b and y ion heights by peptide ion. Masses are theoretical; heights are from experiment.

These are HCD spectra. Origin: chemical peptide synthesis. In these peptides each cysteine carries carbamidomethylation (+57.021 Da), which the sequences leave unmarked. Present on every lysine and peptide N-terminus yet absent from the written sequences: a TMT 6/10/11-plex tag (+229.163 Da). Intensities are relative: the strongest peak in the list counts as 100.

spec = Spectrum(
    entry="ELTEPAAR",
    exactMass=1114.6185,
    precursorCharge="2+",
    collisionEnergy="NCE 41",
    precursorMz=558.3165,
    mz=[175.119,246.156,317.193,359.213,379.214,414.246,472.297,543.289,573.345,644.336,702.387,757.420,799.440,870.477],
    intensity=[65,7,2,42,2,99,26,2,30,13,100,25,11,18],
    assignment=["y1","y2","y3","b1","y7^2","y4","b2","y5","b3","y6","b4","y7","b5","b6"]
)

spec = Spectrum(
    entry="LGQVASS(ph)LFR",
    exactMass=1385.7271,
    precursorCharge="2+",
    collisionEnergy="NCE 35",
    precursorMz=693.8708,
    mz=[175.119,322.187,343.254,400.276,435.271,528.334,627.403,698.440,785.472],
    intensity=[100,20,86,22,45,46,53,62,8],
    assignment=["y1","y2","b1","b2","y3","b3","b4","b5","b6"]
)

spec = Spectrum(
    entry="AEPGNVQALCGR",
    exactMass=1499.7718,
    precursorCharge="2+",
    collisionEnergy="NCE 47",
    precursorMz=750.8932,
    mz=[175.119,232.140,301.207,392.171,430.250,505.255,527.303,576.292,584.324,698.367,704.351,797.435,803.419,925.494,974.484,1071.536,1200.579],
    intensity=[48,18,95,19,100,15,5,20,24,92,10,25,8,13,6,39,4],
    assignment=["y1","y2","b1","y3","b2","y4","b3","y5","b4","b5","y6","b6","y7","b7","y9","y10","y11"]
)

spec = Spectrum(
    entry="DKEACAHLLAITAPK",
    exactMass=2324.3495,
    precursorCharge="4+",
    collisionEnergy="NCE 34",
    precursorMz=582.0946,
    mz=[237.168,272.686,345.197,376.276,416.252,424.225,451.771,461.920,473.328,499.615,523.294,531.786,544.366,567.305,635.834,645.413,692.376,748.918,758.497,784.437,812.458,829.534,942.619,1062.565,1133.603],
    intensity=[16,1,3,36,4,90,6,42,100,23,17,28,20,79,70,30,16,8,11,7,1,11,3,1,5],
    assignment=["y2^2","y3^2","b1","y1","b3^2","b7^3","b4^2","b8^3","y2","b9^3","b10^3","b5^2","y3","b6^2","b7^2","y4","b8^2","b9^2","y5","b10^2","y13^2","y6","y7","b5","b6"]
)

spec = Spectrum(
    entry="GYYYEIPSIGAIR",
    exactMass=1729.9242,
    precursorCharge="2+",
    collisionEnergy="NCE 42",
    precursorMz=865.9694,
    mz=[175.119,287.192,288.203,359.240,416.262,450.255,529.346,613.318,616.378,713.430,776.382,826.515,905.424,955.557,1018.508,1118.620,1202.593,1281.684,1444.747],
    intensity=[59,48,8,5,12,46,7,53,4,44,40,30,100,10,26,13,4,10,4],
    assignment=["y1","b1","y2","y3","y4","b2","y5","b3","y6","y7","b4","y8","b5","y9","b6","y10","b8","y11","y12"]
)